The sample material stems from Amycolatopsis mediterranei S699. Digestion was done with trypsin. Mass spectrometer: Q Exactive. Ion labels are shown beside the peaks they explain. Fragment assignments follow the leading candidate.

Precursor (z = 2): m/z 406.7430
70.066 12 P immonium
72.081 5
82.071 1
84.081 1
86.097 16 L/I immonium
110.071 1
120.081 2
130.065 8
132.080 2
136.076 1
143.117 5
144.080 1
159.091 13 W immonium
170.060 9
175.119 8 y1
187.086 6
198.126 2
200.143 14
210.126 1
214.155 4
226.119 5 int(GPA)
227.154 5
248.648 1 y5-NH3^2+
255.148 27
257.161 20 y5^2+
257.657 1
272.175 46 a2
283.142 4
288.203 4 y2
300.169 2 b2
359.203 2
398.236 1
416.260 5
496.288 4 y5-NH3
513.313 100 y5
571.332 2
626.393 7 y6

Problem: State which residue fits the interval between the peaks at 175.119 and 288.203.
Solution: They sit 113.084 apart, and that matches leucine or isoleucine (L/I) (residue mass 113.084).

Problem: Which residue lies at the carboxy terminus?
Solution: R (arginine).

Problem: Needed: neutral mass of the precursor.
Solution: 811.471 Da; that is (m/z − 1.00728) times 2.

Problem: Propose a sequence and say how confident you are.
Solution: WIGPALR - probable

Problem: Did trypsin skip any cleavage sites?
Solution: Zero missed sites.

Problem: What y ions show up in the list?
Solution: y1, y2, y5 and y6.